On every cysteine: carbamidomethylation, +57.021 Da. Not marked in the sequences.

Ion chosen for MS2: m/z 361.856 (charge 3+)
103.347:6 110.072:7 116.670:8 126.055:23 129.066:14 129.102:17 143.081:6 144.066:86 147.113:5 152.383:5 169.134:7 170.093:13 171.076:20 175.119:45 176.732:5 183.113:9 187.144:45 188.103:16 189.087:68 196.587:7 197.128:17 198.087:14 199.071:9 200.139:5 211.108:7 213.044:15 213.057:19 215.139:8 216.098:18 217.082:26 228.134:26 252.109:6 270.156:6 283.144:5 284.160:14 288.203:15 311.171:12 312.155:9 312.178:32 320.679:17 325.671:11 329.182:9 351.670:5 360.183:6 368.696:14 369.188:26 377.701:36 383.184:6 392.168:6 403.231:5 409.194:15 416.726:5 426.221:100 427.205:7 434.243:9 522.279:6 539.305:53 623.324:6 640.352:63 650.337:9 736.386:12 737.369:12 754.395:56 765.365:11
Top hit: DTINTINHR (near certain)
PTMs: none | Bonds covered: 7 of 8 | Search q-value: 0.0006 | Source protein: Hemicentin-1 (HMCN1, A0A2B4SKM3) | Location: 665-673 | Observed mass: 1082.546 Da
Peak annotations:
Imm-H	110.072
y1	175.119
internal TI-CO	187.144
internal NT-CO	188.103
a2	189.087
internal TI-H2O	197.128
internal NT-H2O	198.087
b2-H2O	199.071
internal IN-CO	200.139
internal TI	215.139
internal NT	216.098
b2	217.082
internal IN	228.134
internal NH	252.109
y4^2+	270.156
internal TIN-H2O	311.171
b3-H2O	312.155
y2	312.178
y5^2+	320.679
internal TIN	329.182
y6-H2O^2+	368.696
y6-NH3^2+	369.188
y6^2+	377.701
y3-NH3	409.194
y3	426.221
y7^2+	434.243
y4-NH3	522.279
y4	539.305
y5-NH3	623.324
y5	640.352
y6-H2O	736.386
y6-NH3	737.369
y6	754.395

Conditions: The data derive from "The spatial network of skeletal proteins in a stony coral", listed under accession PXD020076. The biological source of the sample is Stylophora pistillata. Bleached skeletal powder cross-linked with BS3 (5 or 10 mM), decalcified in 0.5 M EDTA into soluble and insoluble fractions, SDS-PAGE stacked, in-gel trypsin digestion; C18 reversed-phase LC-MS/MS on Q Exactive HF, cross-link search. The sample: material: skeleton (cleaned skeletal powder); treatment: BS3 cross-linking; extract: EDTA-soluble skeletal organic matrix. The proteins had been digested by trypsin. Acquisition was done on Q Exactive HF.